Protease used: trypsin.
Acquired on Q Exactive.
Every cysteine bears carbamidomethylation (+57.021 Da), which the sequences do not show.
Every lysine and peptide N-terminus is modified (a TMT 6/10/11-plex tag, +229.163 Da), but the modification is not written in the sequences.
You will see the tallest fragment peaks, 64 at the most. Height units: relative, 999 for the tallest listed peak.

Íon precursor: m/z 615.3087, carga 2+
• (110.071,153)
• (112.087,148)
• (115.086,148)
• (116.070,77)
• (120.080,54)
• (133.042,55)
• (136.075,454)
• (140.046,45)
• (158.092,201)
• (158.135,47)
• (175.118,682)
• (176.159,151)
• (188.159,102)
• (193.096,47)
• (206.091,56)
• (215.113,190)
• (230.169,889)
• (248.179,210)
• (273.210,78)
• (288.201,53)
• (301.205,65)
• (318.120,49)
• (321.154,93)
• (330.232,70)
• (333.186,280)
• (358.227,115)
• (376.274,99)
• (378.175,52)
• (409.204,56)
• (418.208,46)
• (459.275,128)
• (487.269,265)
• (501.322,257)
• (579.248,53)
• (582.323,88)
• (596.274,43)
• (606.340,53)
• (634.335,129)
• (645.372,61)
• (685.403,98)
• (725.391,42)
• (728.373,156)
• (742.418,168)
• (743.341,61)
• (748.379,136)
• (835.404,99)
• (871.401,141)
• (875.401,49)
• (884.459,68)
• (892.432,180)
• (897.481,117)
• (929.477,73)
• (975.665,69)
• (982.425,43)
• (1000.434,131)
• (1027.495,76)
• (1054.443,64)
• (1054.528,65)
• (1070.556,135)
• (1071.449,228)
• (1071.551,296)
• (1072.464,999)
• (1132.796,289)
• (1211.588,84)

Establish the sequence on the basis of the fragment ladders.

Since the precursor at m/z 615.3087 has charge 2+, its neutral mass is 1228.603 Da.

y series, reading in from the C-terminus, initial value water plus a proton (19.018):
y1 175.118: +156.100 = R
y? 596.274: +421.156 = a gap that this step does not resolve
y? 743.341: +147.067 = F
y? 871.401: +128.060 = Q
Spacing between the final y ion and MH+: 358.21 = E with the terminal +229.16

b fragments, read from the N-terminus, starting with one proton (1.007):
b2 487.269: +486.262 = possibly A + W, or C(+57.02) + P, or E + Q, after taking off the terminal +229.16 (order not shown)
b3 634.335: +147.066 = F
b4 748.379: +114.044 = N
b5 835.404: +87.025 = S
b6 892.432: +57.028 = G
Difference between MH+ less water and the last b ion: 319.17 = possibly R + Y (order not shown)

Joining the ladders at b 892.432 and y 175.118: 163.07 = Y

The matching peptide is EQFNSGYR; 1228.604 Da is its calculated mass.

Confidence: confident, 99%
Peak annotations: cleaved tag 230.169; y1 175.118; Y immonium 136.075; b2 487.269; y1-NH3 158.092; b6 892.432; R-NH3 immonium 112.087; y7 871.401; b4 748.379; b3 634.335; a2 459.275; b5 835.404; y2-NH3 321.154; y6 743.341; F immonium 120.080; y5-NH3 579.248; a3 606.340; y3-NH3 378.175; b6-NH3 875.401; y5 596.274